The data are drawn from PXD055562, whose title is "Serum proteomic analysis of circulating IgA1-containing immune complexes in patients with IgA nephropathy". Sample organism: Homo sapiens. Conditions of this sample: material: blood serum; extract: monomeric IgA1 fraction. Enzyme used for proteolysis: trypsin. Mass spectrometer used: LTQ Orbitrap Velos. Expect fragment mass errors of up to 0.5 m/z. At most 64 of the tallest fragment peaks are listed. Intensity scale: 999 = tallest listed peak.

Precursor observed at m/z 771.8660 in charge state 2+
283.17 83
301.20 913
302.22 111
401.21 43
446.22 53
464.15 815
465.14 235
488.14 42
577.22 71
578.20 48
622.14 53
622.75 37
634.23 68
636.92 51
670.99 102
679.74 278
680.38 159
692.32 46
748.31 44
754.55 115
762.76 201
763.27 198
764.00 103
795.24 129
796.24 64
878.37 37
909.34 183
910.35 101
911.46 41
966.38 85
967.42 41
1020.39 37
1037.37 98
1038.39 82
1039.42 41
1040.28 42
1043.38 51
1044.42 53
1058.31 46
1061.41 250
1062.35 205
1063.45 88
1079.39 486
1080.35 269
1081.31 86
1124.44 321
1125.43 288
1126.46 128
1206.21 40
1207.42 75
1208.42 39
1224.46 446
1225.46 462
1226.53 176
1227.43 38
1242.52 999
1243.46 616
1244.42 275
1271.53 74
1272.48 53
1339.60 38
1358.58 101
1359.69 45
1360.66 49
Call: IASFSQNCDIYPGK
How sure: very high
Modified residues: none
Monoisotopic mass: 1541.7184 Da
Error: -0.6 ppm
Bond coverage: 11 of 13
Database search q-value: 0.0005
Protein match: Kininogen-1 (KNG1, P01042)
Organism: Homo sapiens
Identified fragments: 301.20 y3, 464.15 y4, 577.22 y5, 692.32 y6, 795.24 y7, 909.34 y8, 1037.37 y9, 1124.44 y10, 1271.53 y11, 1358.58 y12, 679.74 y12^2+, 634.23 b6, 748.31 b7, 966.38 b9, 1079.39 b10, 1242.52 b11, 1339.60 b12, 283.17 y3-H2O, 1020.39 y9-NH3, 401.21 b4-H2O, 488.14 b5-H2O, 1061.41 b10-H2O, 1224.46 b11-H2O, 1225.46 b11-NH3, 762.76 p-H2O^2+, 465.14 y4 13C, 796.24 y7 13C, 910.35 y8 13C, 967.42 b9 13C, 1038.39 y9 13C, 1080.35 b10 13C, 1125.43 y10 13C, 1226.53 b11-NH3 13C, 1243.46 b11 13C, 1272.48 y11 13C, 1359.69 y12 13C